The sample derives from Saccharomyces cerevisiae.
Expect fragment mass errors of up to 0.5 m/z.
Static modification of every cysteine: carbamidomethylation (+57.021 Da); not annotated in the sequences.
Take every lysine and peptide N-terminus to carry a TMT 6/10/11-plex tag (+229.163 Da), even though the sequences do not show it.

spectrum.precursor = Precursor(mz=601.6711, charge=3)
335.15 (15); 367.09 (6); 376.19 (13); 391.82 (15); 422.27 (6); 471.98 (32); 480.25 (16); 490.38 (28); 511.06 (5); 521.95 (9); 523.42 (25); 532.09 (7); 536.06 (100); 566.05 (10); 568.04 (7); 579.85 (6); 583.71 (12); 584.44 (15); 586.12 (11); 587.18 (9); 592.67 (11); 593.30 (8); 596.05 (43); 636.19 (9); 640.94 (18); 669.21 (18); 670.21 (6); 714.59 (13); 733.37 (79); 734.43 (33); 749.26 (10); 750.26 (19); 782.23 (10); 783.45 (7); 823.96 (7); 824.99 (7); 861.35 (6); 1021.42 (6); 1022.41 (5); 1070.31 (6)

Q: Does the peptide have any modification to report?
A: None.

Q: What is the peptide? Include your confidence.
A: SSQHLCQPLFK, probability 0.99

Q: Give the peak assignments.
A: 335.15 -> b4^2+ | 367.09 -> y4^2+ | 376.19 -> y1 | 391.82 -> b5^2+ | 422.27 -> y5-H2O^2+ | 471.98 -> b6^2+ | 511.06 -> y6^2+ | 523.42 -> y2 | 532.09 -> b3 | 536.06 -> b7^2+ | 568.04 -> y7^2+ | 584.44 -> b8^2+ | 636.19 -> y3 or y8^2+ | 640.94 -> b9^2+ | 669.21 -> b4 | 670.21 -> b4 isotope | 714.59 -> b10^2+ | 733.37 -> y4 | 734.43 -> y4 isotope | 782.23 -> b5 | 861.35 -> y5 | 1021.42 -> y6 | 1070.31 -> b7

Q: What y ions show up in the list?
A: y1, y2, y4, y5, y6 and y7.

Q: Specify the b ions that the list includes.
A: b3, b4, b5, b6, b7, b8, b9 and b10.

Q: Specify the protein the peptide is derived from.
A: Phosphate system positive regulatory protein PHO81 (PHO81, P17442), residues 542 to 552.